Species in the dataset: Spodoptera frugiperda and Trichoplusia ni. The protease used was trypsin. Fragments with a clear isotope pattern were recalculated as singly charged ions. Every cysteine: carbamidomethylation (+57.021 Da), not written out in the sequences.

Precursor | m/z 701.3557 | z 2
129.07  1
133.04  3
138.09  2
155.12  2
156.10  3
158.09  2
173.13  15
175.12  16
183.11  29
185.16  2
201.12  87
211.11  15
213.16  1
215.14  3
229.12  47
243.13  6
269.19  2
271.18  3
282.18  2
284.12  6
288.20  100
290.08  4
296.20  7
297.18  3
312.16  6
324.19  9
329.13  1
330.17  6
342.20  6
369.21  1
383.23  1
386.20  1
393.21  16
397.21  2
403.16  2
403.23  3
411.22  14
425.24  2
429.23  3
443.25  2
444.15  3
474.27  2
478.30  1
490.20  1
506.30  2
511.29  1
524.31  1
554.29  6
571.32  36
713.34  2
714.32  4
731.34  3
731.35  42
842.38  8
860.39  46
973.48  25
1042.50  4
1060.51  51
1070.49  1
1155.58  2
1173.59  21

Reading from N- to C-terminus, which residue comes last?
The residue is arginine (R).

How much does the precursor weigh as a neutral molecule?
1400.697 Da = 2 × (m/z − 1.00728).

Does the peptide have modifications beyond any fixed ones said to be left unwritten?
None to report.

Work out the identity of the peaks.
ion	m/z
y1+	175.12
y2+	288.20
y3+	403.23
y4+	474.27
y5+	571.32
y6+	731.35
y7+	860.39
y8+	973.48
y9+	1060.51
y10+	1173.59
b2+	229.12
b3+	342.20
b4+	429.23
y1-NH3+	158.09
y2-NH3+	271.18
y3-NH3+	386.20
y5-NH3+	554.29
y6-H2O+	713.34
y6-NH3+	714.32
y7-H2O+	842.38
y9-H2O+	1042.50
y10-H2O+	1155.58
b2-H2O+	211.11
b3-H2O+	324.19
b4-H2O+	411.22
b5-H2O+	524.31
a2+	201.12
internal VL-CO	185.16
internal VL	213.16
internal LE-CO	215.14
internal LE	243.13
internal PAD	284.12
internal EC	290.08
internal SLE-H2O	312.16
internal CPA	329.13
internal SLE	330.17
internal PADL	397.21
internal LEC	403.16
internal LSLE	443.25
internal CPAD	444.15
internal SLEC	490.20
C(cam) immonium	133.04

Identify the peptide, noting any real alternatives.
- EVLSLECPADLR, confident, 99%

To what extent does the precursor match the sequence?
Calc. m/z 701.3558, error -0.1 ppm.

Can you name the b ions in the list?
b2, b3 and b4.

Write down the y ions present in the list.
y1, y2, y3, y4, y5, y6, y7, y8, y9 and y10.